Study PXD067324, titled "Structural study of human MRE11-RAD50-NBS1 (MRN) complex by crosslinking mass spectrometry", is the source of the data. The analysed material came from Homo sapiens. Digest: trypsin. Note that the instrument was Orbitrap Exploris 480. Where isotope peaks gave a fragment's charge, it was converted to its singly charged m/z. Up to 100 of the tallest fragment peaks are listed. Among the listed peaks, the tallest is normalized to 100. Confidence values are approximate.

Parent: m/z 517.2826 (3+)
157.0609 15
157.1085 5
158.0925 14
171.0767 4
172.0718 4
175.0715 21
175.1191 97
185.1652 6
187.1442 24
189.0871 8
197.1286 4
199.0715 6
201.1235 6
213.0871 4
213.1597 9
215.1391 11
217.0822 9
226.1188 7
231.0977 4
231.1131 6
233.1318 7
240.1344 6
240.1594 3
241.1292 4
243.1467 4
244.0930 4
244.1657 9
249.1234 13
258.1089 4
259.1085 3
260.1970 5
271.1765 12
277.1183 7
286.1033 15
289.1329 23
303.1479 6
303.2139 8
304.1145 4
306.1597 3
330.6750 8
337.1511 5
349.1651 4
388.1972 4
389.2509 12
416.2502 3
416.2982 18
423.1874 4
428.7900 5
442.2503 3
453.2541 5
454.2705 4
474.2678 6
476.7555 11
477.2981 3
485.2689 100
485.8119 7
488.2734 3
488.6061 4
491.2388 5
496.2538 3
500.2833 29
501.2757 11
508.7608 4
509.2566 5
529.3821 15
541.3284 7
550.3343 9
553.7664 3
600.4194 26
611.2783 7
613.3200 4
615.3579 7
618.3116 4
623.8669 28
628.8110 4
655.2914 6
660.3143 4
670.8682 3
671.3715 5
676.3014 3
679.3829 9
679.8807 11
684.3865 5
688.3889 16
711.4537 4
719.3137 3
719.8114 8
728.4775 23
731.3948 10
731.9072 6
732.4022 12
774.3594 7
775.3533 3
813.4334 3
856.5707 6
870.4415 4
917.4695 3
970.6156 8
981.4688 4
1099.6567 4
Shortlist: {"SSEFENKQALLKR": "99%"}
Calculated monoisotopic mass: 1548.8260 Da; Bond coverage: 12 of 12; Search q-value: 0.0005; Protein match: Serine-protein kinase ATM (ATM, Q13315); Residues: 2407-2419; Protein's organism: Homo sapiens; Residues the ladder does not order: none
Assignments: y1 = 175.1191; y2 = 303.2139; y3 = 416.2982; y4 = 529.3821; y5 = 600.4194; y6 = 728.4775; y7 = 856.5707; y7²⁺ = 428.7900; y8 = 970.6156; y8²⁺ = 485.8119; y9 = 1099.6567; y9²⁺ = 550.3343; y10²⁺ = 623.8669; y10³⁺ = 416.2502; y11²⁺ = 688.3889; y12²⁺ = 731.9072; y12³⁺ = 488.2734; b2 = 175.0715; b3 = 304.1145; y1-H2O = 157.1085; y1-NH3 = 158.0925; y6-NH3 = 711.4537; y8-NH3²⁺ = 477.2981; y9-H2O²⁺ = 541.3284; y10-NH3²⁺ = 615.3579; y11-H2O²⁺ = 679.3829; y11-NH3²⁺ = 679.8807; b2-H2O = 157.0609; b3-H2O = 286.1033; int SE-CO = 189.0871; int SE-H2O = 199.0715; int SE = 217.0822; int NK = 243.1467; int EN = 244.0930; int EF-CO = 249.1234; int EF-H2O = 259.1085; int EF = 277.1183; y12³⁺ iso1 = 488.6061